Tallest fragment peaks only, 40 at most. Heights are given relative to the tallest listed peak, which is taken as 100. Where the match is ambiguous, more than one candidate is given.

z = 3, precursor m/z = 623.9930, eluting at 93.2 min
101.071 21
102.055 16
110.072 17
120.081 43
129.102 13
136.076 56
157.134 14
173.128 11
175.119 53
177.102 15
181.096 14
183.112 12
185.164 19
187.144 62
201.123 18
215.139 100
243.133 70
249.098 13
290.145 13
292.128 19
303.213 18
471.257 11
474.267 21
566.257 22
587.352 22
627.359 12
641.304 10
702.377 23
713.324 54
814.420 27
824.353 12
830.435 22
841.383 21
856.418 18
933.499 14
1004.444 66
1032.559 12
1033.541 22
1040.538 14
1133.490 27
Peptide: LEVERDNLAQDLAT[+27.9949]VR
Est. probability: 0.40
Next best: other 0.60
Neutral mass: 1868.957 Da
Peak assignments:
101.071 21 Q immonium
102.055 16 E immonium
110.072 17 none
120.081 43 none
129.102 13 none
136.076 56 none
157.134 14 none
173.128 11 none
175.119 53 y1
177.102 15 none
181.096 14 none
183.112 12 none
185.164 19 none
187.144 62 none
201.123 18 none
215.139 100 a2
243.133 70 b2
249.098 13 none
290.145 13 none
292.128 19 none
303.213 18 none
471.257 11 none
474.267 21 y4
566.257 22 none
587.352 22 y5
627.359 12 none
641.304 10 none
702.377 23 y6
713.324 54 none
814.420 27 y14^2
824.353 12 none
830.435 22 y7
841.383 21 none
856.418 18 b7
933.499 14 none
1004.444 66 none
1032.559 12 none
1033.541 22 none
1040.538 14 b9
1133.490 27 none

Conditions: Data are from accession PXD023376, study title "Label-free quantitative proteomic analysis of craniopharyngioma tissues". Sample from Homo sapiens. The sample: material: tumor tissue; clinical group: adamantinomatous craniopharyngioma. Proteolysis: trypsin. Run on Q Exactive Plus, fragmented with HCD.